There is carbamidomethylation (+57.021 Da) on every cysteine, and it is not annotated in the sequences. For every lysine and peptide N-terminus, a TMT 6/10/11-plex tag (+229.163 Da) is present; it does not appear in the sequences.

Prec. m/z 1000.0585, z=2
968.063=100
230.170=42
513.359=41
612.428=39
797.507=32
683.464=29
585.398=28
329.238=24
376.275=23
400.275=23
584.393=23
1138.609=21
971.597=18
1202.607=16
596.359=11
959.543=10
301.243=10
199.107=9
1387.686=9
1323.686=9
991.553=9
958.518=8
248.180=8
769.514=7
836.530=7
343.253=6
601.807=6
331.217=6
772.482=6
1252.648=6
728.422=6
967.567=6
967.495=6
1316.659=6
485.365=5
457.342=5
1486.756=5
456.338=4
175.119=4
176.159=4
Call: VALVANPM(ox)GGTFGYK (99%)
Calculated mass: 1998.1014 Da
Explained intensity: 74%
Cleavages seen: 9 of 14
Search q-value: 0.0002
Species: Oceanidesulfovibrio marinus
Neutral mass: 1998.102 Da
Residues the ladder does not order: P7-M8, G9-F12, G13-Y14
Annotated peaks:
cleaved tag 230.17
a1 301.24
b1 329.24
y1 376.28
b2 400.28
a3 485.37
b3 513.36
y3 596.36
y9 2+ 601.81
b4 612.43
b5 683.46
a6 769.51
b6 797.51
y7 958.52
p-CH4SO 2+ 968.06
b10-NH3 1138.61
y9 1202.61
y10-CH4SO 1252.65
y10 1316.66
y11-CH4SO 1323.69
y11 1387.69
y12 1486.76

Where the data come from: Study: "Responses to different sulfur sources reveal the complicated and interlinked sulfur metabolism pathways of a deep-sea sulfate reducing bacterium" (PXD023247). Species sampled: Oceanidesulfovibrio marinus. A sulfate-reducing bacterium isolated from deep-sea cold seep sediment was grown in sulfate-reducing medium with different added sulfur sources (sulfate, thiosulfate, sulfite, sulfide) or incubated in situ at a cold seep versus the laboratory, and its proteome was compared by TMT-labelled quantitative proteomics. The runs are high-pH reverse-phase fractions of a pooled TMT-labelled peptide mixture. Experimental condition: run type: fraction series; strain: CS1; material: cells. Enzymatic digestion was performed using trypsin. Which instrument and fragmentation? Q Exactive Plus and HCD.